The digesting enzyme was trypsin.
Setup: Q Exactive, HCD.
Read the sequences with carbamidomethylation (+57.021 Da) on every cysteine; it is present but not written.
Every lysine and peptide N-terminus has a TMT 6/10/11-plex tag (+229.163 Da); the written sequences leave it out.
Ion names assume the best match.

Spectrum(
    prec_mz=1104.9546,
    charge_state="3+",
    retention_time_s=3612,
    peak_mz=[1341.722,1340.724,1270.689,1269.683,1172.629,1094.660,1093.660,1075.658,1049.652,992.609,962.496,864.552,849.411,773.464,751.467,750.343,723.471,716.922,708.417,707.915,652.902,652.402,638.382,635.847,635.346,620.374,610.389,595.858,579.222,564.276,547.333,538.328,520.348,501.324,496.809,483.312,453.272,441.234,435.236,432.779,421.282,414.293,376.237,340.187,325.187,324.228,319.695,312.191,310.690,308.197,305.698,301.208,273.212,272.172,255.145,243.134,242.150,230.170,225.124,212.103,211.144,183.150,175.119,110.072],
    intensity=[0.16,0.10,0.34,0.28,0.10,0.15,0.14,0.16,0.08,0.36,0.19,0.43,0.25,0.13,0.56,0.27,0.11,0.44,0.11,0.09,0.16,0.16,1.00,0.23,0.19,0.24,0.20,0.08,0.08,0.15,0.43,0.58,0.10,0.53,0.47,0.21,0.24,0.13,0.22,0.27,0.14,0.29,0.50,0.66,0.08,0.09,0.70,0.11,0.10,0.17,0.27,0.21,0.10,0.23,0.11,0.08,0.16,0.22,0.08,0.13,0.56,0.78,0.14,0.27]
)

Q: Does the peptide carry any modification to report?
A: None.

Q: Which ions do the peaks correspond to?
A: 175.119 -> y1; 272.172 -> y2; 435.236 -> y3; 564.276 -> y4; 750.343 -> y6; 849.411 -> y7; 962.496 -> y8; 1172.629 -> y10; 1269.683 -> y11; 635.346 -> y11^2; 1340.724 -> y12; 301.208 -> b1; 414.293 -> b2; 501.324 -> b3; 638.382 -> b4; 319.695 -> b4^2; 751.467 -> b5; 376.237 -> b5^2; 864.552 -> b6; 432.779 -> b6^2; 992.609 -> b7; 496.809 -> b7^2; 1093.660 -> b8; 547.333 -> b8^2; 595.858 -> b9^2; 652.402 -> b10^2; 716.922 -> b11^2; 773.464 -> b12^2; 255.145 -> y2-NH3; 483.312 -> b3-H2O; 620.374 -> b4-H2O; 310.690 -> b4-H2O^2; 538.328 -> b8-H2O^2; 707.915 -> b11-H2O^2; 273.212 -> a1; 610.389 -> a4; 723.471 -> a5; 183.150 -> PI-CO internal; 211.144 -> PI internal; 225.124 -> IE-H2O internal; 242.150 -> LQ internal; 243.134 -> IE internal; 308.197 -> PPI internal; 312.191 -> TPI internal; 324.228 -> PII internal; 340.187 -> PIE internal; 421.282 -> PPII internal; 441.234 -> TPIE internal; 453.272 -> PIEI internal; 520.348 -> PPIIV internal; 110.072 -> imm(H); 230.170 -> cleaved tag; 635.847 -> y11^2 13C; 652.902 -> b10^2 13C; 708.417 -> b11-H2O^2 13C; 1094.660 -> b8 13C; 1270.689 -> y11 13C; 1341.722 -> y12 13C

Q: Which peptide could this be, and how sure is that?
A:
  ALSHILQTPIEILQADAPPIIVGEEYPR | 99%

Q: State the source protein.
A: Deubiquitinase OTUD6B (Otud6b, Q8K2H2), residues 234 to 261.

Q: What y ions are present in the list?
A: y1, y2, y3, y4, y6, y7, y8, y10, y11 and y12.

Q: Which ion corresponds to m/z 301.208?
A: The ion at m/z 301.208 is b1, corresponding to the first residue (A), charge 1+.

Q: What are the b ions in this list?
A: b1, b2, b3, b4, b5, b6, b7, b8, b9, b10, b11 and b12.